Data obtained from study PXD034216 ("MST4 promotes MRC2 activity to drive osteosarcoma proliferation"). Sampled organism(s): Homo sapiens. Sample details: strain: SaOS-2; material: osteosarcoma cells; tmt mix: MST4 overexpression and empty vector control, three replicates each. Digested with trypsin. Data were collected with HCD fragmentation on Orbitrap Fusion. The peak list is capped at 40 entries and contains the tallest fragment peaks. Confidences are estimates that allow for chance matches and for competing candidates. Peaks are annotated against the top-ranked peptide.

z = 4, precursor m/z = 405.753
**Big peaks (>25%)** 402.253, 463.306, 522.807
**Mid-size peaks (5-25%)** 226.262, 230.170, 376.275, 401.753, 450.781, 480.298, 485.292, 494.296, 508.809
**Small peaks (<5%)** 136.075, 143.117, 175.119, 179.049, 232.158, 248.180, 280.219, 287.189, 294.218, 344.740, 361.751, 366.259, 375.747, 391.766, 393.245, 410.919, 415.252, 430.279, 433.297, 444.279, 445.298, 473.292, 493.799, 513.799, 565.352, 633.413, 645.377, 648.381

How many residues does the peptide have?
The peptide is 9 residues long.

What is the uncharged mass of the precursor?
Take the m/z, subtract 1.00728, multiply what remains by 4, and you get 1618.983 Da.

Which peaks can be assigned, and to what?
m/z 376.275: y1
m/z 463.306: y2
m/z 232.158: y2++
m/z 633.413: y4
m/z 294.218: b1++
m/z 344.740: b2++
m/z 402.253: b3++
m/z 450.781: b4++
m/z 494.296: b5++
m/z 522.807: b6++
m/z 445.298: y2-H2O
m/z 393.245: b3-H2O++
m/z 485.292: b5-H2O++
m/z 513.799: b6-H2O++
m/z 230.170: tag ion

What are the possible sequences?
* [TMT6plex]-K[TMT6plex]TDPSGLSK[TMT6plex] - firm